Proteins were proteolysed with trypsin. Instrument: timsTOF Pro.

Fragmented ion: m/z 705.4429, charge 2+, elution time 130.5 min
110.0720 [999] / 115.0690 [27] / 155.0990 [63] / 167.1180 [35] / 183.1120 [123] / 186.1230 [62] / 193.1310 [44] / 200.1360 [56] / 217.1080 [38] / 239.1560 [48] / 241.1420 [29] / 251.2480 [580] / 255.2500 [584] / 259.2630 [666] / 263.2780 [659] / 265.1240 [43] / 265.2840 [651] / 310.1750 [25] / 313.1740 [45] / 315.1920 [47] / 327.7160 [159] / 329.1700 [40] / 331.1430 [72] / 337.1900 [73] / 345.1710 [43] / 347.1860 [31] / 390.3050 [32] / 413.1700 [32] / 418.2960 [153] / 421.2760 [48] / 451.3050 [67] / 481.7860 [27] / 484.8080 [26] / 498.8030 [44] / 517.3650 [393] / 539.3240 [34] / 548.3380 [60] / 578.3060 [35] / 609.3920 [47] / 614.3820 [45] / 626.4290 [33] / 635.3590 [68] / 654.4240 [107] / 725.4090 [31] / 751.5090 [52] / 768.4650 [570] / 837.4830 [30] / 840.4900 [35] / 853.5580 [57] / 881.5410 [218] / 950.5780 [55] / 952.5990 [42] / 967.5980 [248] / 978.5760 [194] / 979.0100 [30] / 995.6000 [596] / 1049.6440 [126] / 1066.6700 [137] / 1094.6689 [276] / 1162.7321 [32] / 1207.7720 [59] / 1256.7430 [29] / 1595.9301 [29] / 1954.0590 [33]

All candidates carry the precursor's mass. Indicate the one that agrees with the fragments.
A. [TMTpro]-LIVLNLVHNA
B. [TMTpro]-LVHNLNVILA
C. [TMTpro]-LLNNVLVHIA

B, peptide [TMTpro]-LVHNLNVILA. b and y ions matched: 1 for A, 8 for B and 2 for C.

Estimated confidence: very strong
Ions assigned: imm(H) 110.0720, b6 995.6000, b4 768.4650, b2 517.3650, b7 1094.6689, a6 967.5980, b5 881.5410, b6-NH3 978.5760, b1 418.2960, a7 1066.6700, b3 654.4240, b8 1207.7720, a5 853.5580, b7-NH3++ 539.3240, a3 626.4290, a1 390.3050